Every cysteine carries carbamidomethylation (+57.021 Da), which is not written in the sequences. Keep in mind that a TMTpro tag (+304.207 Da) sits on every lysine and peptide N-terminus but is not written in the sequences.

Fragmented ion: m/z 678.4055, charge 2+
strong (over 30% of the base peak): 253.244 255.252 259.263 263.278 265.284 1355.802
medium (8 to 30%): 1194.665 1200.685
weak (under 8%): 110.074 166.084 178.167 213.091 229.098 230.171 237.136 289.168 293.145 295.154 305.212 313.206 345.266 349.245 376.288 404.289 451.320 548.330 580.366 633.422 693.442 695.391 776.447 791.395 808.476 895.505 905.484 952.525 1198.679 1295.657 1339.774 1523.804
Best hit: VGSLDEK 90%
PTMs: only the fixed ones
Elemental formula: C47[13C]14H104N10[15N]4O19
Calculated mass: 1354.7953 Da
Mass error: +0.8 ppm
Cleavages seen: 6 of 6
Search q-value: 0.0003
Order taken from the database: none
Peaks accounted for: y1+ = 451.320, y2+ = 580.366, y3+ = 695.391, y4+ = 808.476, y5+ = 895.505, y6+ = 952.525, b1+ = 404.289, b3+ = 548.330, b5+ = 776.447, b6+ = 905.484, a1+ = 376.288, prec+ = 1355.802, whole tag = 305.212

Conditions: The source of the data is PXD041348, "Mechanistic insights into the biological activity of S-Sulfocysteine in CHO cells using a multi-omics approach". The sample is from Cricetulus griseus. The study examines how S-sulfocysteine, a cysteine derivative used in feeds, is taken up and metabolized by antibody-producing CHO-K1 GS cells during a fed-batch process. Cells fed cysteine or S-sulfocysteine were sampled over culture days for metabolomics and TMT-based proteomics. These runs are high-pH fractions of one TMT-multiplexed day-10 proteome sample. Sample details: run type: fraction series; strain: CHO-K1 GS; material: cells; extract: tryptic peptides, high pH reversed-phase fraction; fraction: fraction 2. Proteolysis: trypsin. MS instrument: timsTOF Pro.